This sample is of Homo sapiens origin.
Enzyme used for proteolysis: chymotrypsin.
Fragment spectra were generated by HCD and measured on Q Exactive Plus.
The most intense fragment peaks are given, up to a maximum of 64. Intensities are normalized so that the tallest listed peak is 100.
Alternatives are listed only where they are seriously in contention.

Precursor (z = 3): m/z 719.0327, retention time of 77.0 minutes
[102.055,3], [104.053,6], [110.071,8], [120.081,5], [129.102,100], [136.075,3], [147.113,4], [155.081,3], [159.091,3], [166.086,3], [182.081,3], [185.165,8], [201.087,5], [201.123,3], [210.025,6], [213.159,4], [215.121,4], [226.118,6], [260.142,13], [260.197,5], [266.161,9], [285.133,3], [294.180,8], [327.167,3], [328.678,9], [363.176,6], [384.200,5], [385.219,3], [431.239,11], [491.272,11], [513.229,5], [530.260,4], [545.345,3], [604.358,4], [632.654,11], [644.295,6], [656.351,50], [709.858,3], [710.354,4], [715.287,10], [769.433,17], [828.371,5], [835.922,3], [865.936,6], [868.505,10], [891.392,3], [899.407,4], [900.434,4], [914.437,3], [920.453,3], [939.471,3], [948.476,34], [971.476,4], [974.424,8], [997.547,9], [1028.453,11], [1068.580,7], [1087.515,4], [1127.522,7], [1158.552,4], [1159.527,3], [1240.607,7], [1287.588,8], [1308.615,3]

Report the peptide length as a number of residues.
A total of 20 residues.

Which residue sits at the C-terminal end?
Residue: phenylalanine (F).

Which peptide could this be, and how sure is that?
MKPGATGESDLAEVLPQHKF
Confidence: 99%
Lower-ranked matches: nothing close

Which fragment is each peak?
166.086: y1, 294.180: y2, 431.239: y3, 656.351: y5, 328.678: y5^2+, 769.433: y6, 385.219: y6^2+, 868.505: y7, 997.547: y8, 1068.580: y9, 835.922: y15^2+, 948.476: y18^2+, 632.654: y18^3+, 260.142: b2, 974.424: b10, 1087.515: b11, 1158.552: b12, 1287.588: b13, 644.295: b13^2+, 939.471: y18-H2O^2+, 155.081: internal PG, 185.165: internal VL-CO, 201.087: internal AE, 213.159: internal VL, 226.118: internal PQ, 266.161: internal HK, 327.167: internal PGAT, 363.176: internal PQH, 491.272: internal PQHK, 513.229: internal PGATGE, 102.055: immonium E, 104.053: immonium M, 110.071: immonium H, 120.081: immonium F